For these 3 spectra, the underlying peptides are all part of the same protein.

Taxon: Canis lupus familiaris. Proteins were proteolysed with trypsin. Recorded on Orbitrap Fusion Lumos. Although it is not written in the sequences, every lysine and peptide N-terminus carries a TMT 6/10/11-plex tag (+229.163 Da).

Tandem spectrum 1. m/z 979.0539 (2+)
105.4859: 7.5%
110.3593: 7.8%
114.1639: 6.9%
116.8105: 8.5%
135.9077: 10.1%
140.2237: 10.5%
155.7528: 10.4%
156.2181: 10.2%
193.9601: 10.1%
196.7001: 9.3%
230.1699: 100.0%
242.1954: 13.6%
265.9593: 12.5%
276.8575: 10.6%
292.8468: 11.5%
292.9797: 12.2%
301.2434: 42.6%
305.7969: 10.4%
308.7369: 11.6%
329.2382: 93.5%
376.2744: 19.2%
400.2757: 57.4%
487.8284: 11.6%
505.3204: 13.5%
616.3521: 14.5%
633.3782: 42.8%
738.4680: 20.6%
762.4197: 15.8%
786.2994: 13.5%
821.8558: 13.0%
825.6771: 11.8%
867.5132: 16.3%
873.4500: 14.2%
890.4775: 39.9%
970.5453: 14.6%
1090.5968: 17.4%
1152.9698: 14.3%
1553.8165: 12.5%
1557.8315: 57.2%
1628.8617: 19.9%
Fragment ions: 376.2744 y1 +K; 505.3204 y2 +E; 633.3782 y3 +Q; 762.4197 y4 +E; 890.4775 y5 +Q; 1090.5968 y7 +SI; 1557.8315 y11; 1628.8617 y12 +A; 329.2382 b1 +V; 400.2757 b2 +A; 738.4680 b5 +PLQ; 867.5132 b6 +E; 616.3521 y3-NH3; 873.4500 y5-NH3; 301.2434 a1; 970.5453 p-NH3^2; 230.1699 cleaved tag
Best candidate: VAPLQESIQEQEK
Assignment confidence: 99%

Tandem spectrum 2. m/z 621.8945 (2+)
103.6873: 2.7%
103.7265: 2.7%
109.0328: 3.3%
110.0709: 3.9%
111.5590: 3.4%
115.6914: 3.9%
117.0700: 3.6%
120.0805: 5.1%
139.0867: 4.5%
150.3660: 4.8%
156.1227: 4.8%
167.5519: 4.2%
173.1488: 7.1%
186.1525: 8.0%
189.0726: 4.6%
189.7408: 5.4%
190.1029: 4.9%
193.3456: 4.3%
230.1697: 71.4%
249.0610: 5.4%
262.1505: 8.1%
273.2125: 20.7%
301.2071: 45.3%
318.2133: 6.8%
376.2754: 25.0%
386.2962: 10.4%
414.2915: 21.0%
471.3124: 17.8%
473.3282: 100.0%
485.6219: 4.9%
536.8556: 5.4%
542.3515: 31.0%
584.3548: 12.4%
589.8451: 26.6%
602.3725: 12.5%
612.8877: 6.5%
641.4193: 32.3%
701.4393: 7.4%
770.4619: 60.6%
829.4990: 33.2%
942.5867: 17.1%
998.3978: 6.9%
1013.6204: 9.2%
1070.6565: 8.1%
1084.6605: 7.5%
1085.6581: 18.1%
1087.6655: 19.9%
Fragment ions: 376.2754 y1 +K; 473.3282 y2 +P; 602.3725 y3 +E; 701.4393 y4 +V; 829.4990 y6 +GA; 942.5867 y7 +I; 301.2071 b1 +A; 414.2915 b2 +I; 471.3124 b3 +G; 542.3515 b4 +A; 641.4193 b5 +V; 770.4619 b6 +E; 584.3548 y3-H2O; 273.2125 a1; 386.2962 a2; 612.8877 p-H2O^2; 230.1697 cleaved tag
Best candidate: AIGAVEPK
Assignment confidence: 99%

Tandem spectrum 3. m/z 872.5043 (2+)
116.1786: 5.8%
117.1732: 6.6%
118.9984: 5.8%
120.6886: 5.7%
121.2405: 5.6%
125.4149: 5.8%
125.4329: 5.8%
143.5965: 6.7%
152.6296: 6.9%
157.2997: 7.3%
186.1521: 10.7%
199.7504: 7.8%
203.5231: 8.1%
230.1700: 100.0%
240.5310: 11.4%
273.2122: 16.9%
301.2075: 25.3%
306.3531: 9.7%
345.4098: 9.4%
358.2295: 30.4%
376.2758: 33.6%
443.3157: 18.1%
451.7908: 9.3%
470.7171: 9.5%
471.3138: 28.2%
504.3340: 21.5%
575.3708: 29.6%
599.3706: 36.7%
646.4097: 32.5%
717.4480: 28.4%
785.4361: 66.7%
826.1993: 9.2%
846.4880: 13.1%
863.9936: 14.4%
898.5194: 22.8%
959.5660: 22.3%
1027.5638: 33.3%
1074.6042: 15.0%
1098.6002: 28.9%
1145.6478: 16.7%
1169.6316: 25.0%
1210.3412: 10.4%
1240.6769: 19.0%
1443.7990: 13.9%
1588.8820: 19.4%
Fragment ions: 376.2758 y1 +K; 504.3340 y2 +Q; 575.3708 y3 +A; 646.4097 y4 +A; 717.4480 y5 +A; 846.4880 y6 +E; 959.5660 y7 +L; 1074.6042 y8 +D; 1443.7990 y12; 301.2075 b1 +A; 358.2295 b2 +G; 471.3138 b3 +L; 599.3706 b4 +Q; 785.4361 b6 +AD; 898.5194 b7 +L; 1027.5638 b8 +E; 1098.6002 b9 +A; 1169.6316 b10 +A; 1240.6769 b11 +A; 273.2122 a1; 443.3157 a3; 863.9936 p-NH3^2; 230.1700 cleaved tag
Best candidate: AGLQADLEAAAQK
Assignment confidence: 99%

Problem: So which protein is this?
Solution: Envoplakin (EVPL, A0A8P0SAJ2).